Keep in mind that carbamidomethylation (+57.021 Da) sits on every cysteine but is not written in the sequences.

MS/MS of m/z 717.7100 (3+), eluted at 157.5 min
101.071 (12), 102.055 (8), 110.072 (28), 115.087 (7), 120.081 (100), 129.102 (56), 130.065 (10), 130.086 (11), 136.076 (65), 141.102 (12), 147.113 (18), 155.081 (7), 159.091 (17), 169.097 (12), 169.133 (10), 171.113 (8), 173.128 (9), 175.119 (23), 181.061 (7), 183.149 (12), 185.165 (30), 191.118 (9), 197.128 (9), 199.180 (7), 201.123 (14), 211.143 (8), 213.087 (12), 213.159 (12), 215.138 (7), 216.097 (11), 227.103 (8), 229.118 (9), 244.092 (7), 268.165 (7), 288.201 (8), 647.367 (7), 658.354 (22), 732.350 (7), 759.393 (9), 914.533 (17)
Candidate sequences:
1) LVSQDNFGFDLPAVEAATKK at M+1, probability 60%
Neutral mass: 2150.108 Da (M+1 peak)
Marked peaks: 120.081 -> immonium F; 129.102 -> y1-H2O; 185.165 -> a2; 147.113 -> y1; 914.533 -> y9; 213.159 -> b2; 101.071 -> immonium Q; 130.086 -> y1-NH3; 102.055 -> immonium E; 647.367 -> y6; 268.165 -> internal PAV

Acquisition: The biological material was derived from Homo sapiens. Sample conditions: strain: HUVEC (primary human umbilical vein endothelial cells); material: endothelial cells; treatment: interleukin 1-beta; extract: cytoplasmic fraction; method: Q Exactive, data-dependent acquisition, label-free. The proteins had been digested by trypsin. Fragmented by HCD.